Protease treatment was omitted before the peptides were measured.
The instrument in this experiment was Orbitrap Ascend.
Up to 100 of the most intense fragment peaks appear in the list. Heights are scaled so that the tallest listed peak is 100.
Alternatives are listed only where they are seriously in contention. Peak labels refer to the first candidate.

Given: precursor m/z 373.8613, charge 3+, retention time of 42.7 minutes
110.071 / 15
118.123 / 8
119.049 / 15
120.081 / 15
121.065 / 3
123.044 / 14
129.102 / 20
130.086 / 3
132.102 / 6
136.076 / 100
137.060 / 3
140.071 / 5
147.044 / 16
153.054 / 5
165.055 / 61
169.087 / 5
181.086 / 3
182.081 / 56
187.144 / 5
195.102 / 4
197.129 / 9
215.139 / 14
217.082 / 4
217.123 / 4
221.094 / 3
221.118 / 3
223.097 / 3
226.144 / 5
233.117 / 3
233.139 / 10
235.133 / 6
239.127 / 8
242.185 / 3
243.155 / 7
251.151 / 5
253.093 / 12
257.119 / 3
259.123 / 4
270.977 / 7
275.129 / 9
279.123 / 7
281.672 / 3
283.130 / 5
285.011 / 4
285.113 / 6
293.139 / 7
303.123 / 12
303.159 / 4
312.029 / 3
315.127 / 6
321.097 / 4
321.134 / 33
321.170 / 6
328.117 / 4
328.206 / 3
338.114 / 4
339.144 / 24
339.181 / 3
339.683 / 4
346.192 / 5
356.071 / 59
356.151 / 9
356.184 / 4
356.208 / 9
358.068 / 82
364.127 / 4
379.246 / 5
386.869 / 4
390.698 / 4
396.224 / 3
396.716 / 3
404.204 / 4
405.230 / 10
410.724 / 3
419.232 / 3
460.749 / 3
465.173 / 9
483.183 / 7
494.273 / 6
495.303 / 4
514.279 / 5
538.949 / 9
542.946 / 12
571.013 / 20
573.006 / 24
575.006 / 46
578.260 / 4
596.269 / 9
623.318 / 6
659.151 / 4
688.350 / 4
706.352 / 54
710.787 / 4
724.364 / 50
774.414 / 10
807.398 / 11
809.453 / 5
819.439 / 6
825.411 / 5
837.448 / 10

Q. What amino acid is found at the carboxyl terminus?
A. Y (tyrosine).

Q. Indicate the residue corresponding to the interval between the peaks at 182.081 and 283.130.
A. The two peaks differ by 101.049; this matches threonine (T), residue mass 101.048.

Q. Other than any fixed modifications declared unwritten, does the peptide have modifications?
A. No, none.

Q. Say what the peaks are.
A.
- y1, 182.08
- y2, 283.13
- b2, 242.19
- b3, 379.25
- b4, 494.27
- b5, 623.32
- b6, 724.36
- b7, 837.45
- b7^2, 419.23
- b4-NH3^2, 239.13
- b5-H2O^2, 303.16
- b6-H2O, 706.35
- b7-H2O, 819.44
- b8-H2O^2, 460.75
- a7, 809.45
- int(HDET), 483.18
- imm(H), 110.07
- imm(Y), 136.08

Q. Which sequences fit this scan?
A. KLHDETLTY
Posterior probability: 0.99